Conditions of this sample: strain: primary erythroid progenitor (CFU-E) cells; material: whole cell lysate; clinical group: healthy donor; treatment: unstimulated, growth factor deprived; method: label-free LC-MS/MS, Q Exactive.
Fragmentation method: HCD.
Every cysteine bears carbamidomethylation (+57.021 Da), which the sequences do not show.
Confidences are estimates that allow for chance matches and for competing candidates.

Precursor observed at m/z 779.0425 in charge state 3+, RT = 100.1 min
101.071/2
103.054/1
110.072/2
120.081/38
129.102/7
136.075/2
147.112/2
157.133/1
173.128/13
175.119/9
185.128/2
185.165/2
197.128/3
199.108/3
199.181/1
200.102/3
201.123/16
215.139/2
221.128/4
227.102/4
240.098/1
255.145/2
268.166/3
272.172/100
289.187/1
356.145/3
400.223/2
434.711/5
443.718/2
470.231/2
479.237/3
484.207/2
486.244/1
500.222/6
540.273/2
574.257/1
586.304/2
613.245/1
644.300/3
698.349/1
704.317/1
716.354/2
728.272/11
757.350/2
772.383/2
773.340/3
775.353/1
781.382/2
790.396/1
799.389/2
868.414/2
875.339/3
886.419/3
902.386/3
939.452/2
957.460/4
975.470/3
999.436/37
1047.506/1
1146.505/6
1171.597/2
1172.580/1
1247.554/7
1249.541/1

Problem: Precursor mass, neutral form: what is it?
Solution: Using (m/z − 1.00728) × 3, the mass is 2334.106 Da.

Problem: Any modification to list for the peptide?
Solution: No reportable modification.

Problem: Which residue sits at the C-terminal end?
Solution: That is arginine (R).

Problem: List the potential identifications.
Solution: SLAQGTGTTSAITFPEEQEDPR, probability 99%

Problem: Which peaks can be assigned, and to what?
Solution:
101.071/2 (imm(Q))
103.054/1 (unassigned)
110.072/2 (unassigned)
120.081/38 (imm(F))
129.102/7 (unassigned)
136.075/2 (unassigned)
147.112/2 (unassigned)
157.133/1 (internal-LA-CO)
173.128/13 (a2)
175.119/9 (y1)
185.128/2 (internal-LA)
185.165/2 (unassigned)
197.128/3 (internal-IT-H2O)
199.108/3 (internal-PE-CO)
199.181/1 (unassigned)
200.102/3 (internal-AQ)
201.123/16 (b2)
215.139/2 (internal-IT)
221.128/4 (unassigned)
227.102/4 (internal-PE)
240.098/1 (unassigned)
255.145/2 (y2-NH3)
268.166/3 (unassigned)
272.172/100 (y2)
289.187/1 (unassigned)
356.145/3 (internal-PEE)
400.223/2 (b4)
434.711/5 (unassigned)
443.718/2 (unassigned)
470.231/2 (unassigned)
479.237/3 (unassigned)
484.207/2 (internal-PEEQ)
486.244/1 (unassigned)
500.222/6 (y8++)
540.273/2 (b6-H2O)
574.257/1 (unassigned)
586.304/2 (unassigned)
613.245/1 (internal-PEEQE)
644.300/3 (y5)
698.349/1 (b8-H2O)
704.317/1 (unassigned)
716.354/2 (b8)
728.272/11 (internal-PEEQED)
757.350/2 (unassigned)
772.383/2 (unassigned)
773.340/3 (y6)
775.353/1 (unassigned)
781.382/2 (unassigned)
790.396/1 (unassigned)
799.389/2 (b9-H2O)
868.414/2 (unassigned)
875.339/3 (unassigned)
886.419/3 (b10-H2O)
902.386/3 (y7)
939.452/2 (unassigned)
957.460/4 (b11-H2O)
975.470/3 (b11)
999.436/37 (y8)
1047.506/1 (unassigned)
1146.505/6 (y9)
1171.597/2 (b13-H2O)
1172.580/1 (b13-NH3)
1247.554/7 (y10)
1249.541/1 (unassigned)

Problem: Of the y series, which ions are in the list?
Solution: y1, y2, y5, y6, y7, y8, y9 and y10.

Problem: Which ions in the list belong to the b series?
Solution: b2, b4, b8 and b11.